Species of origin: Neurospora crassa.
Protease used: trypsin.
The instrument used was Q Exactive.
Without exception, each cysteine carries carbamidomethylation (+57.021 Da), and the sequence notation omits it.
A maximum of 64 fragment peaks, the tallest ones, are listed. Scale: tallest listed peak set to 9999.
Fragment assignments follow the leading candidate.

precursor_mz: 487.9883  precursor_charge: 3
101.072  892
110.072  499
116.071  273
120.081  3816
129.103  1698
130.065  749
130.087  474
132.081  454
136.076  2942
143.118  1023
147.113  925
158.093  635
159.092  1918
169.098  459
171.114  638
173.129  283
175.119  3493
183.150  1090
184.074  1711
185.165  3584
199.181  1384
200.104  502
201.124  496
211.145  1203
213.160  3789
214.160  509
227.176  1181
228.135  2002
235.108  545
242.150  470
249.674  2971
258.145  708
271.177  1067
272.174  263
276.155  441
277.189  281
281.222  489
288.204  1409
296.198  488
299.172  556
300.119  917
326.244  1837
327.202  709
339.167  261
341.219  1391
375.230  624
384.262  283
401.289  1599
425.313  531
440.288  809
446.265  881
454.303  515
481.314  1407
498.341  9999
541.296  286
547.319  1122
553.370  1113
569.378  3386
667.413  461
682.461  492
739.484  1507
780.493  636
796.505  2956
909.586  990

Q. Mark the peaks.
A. 175.119 -> y1 +R | 288.204 -> y2 +I | 401.289 -> y3 +L | 498.341 -> y4 +P | 249.674 -> y4 2+ | 569.378 -> y5 +A | 682.461 -> y6 +L | 739.484 -> y7 +G | 796.505 -> y8 +G | 909.586 -> y9 +L | 213.160 -> b2 +VL | 326.244 -> b3 +I | 425.313 -> b4 +V | 553.370 -> b5 +Q | 780.493 -> b8 +LGG | 158.093 -> y1-NH3 | 271.177 -> y2-NH3 | 384.262 -> y3-NH3 | 481.314 -> y4-NH3 | 185.165 -> a2 | 143.118 -> int(LG-CO) | 169.098 -> int(AP) | 171.114 -> int(LG) | 183.150 -> int(PL-CO) | 199.181 -> int(LI-CO) | 211.145 -> int(PL) | 227.176 -> int(LI) | 228.135 -> int(VQ) | 242.150 -> int(QL) | 299.172 -> int(QLG) | 341.219 -> int(IVQ) | 454.303 -> int(LIVQ) | 101.072 -> Imm-Q

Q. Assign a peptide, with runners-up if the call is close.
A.
* VLIVQLGGLAPLIR - 0.99